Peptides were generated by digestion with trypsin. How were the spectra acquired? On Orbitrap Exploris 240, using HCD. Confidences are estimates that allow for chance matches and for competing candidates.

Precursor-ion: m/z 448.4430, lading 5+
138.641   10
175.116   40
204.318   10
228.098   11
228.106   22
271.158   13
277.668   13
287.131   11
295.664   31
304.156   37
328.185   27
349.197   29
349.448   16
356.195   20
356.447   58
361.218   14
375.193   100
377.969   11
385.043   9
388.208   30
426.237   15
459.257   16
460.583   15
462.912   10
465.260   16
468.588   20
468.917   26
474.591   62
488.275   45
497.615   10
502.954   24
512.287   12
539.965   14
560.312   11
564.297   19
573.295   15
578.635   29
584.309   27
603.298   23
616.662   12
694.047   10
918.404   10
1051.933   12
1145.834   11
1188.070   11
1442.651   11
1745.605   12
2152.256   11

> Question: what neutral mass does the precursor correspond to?
2237.179 Da, which is the difference m/z − 1.00728 multiplied by 5.

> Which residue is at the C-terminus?
Arginine [R].

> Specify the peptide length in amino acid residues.
Peptide length = 17 residues.

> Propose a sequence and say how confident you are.
[TMT6plex]-GRPDRPRDLELTDLAER
Match confidence: 0.99
Runners-up: -

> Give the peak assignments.
375.19 → y3
474.59 → b10^3
488.28 → y4
175.12 → y1
304.16 → y2
584.31 → b13^3
328.19 → b4^2
603.30 → y5
271.16 → b5^3
512.29 → b11^3
287.13 → y2-17

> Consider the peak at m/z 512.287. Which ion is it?
m/z 512.287 is assigned as b11^3, that is, the first 11 residues (GRPDRPRDLEL), charge 3+.

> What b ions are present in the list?
b4, b5, b10, b11 and b13.

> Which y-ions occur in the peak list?
y1, y2, y3, y4 and y5.